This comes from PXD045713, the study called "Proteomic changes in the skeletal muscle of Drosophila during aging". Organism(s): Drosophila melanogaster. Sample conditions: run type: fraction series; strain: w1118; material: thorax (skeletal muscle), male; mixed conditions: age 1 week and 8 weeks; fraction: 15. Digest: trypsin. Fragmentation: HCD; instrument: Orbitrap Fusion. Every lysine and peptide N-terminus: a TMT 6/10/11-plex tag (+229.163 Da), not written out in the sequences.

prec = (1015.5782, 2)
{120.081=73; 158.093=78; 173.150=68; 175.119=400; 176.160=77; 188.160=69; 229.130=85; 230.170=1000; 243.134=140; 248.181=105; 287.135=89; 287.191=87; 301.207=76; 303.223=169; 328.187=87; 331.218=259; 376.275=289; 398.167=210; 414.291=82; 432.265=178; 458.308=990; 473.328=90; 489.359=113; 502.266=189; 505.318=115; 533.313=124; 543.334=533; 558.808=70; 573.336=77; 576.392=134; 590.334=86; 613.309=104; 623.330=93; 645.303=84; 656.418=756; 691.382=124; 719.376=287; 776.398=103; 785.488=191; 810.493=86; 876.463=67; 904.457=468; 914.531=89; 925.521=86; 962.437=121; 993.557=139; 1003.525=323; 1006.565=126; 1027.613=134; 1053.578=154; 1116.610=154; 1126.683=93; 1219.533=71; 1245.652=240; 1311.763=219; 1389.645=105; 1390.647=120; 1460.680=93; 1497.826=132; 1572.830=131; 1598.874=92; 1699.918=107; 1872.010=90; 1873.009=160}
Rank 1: TTTGEGQVLEIVDLVAR - 0.90
PTMs: only the fixed ones
Calculated monoisotopic mass: 2029.1258 Da
Precursor error: +7.9 ppm
Intensity explained: 60%
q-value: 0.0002
From protein: Probable cytochrome P450 6a23 (Cyp6a23, Q9V771)
Location: 164-180
Precursor neutral mass: 2029.142 Da
Residues whose order the peaks leave open: I11-V12, L14-A16
Peak assignments:
158.093 y1-NH3
175.119 y1
229.130 y2-NH3
230.170 tag ion
243.134 int. LE
303.223 a1
328.187 int. IVD
331.218 b1
432.265 b2
458.308 y4
505.318 a3
533.313 b3
573.336 y5
590.334 b4
691.382 a5
719.376 b5
776.398 b6
785.488 y7
876.463 a7
904.457 b7
914.531 y8
1003.525 b8
1006.565 parent-H2O(2+)
1027.613 y9
1116.610 b9
1126.683 y10
1245.652 b10
1311.763 y12
1497.826 y14
1572.830 b13
1598.874 y15
1699.918 y16